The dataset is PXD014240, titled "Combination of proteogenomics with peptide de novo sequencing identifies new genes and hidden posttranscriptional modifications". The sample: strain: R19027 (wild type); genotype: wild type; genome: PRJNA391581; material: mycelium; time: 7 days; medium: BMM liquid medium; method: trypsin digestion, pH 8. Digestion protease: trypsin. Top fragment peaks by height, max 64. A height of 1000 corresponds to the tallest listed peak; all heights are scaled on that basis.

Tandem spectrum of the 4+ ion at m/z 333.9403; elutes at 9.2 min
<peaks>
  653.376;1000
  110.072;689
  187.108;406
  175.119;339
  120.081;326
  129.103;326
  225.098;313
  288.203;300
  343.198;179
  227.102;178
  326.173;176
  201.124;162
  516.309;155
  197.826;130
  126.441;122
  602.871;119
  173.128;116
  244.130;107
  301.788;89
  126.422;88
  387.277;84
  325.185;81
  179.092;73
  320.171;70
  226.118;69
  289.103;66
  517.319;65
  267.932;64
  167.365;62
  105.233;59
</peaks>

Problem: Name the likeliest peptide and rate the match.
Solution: KDVLSHHEVLR
ID confidence: 99%
Not ruled out: -

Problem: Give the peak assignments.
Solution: 110.072: Imm-H, 173.128: LS-CO internal, 175.119: y1, 201.124: LS internal, 225.098: SH internal, 226.118: b2-H2O, 227.102: b2-NH3, 244.130: b2, 288.203: y2, 325.185: b3-H2O, 326.173: b3-NH3, 343.198: b3, 387.277: y3, 516.309: y4, 653.376: y5

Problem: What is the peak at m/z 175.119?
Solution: m/z 175.119 is due to y1, that is, the last residue (R), charge 1+.

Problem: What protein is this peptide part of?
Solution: serine--tRNA ligase (SMACR_07013, A0A8S8ZA81), residues 153 to 163.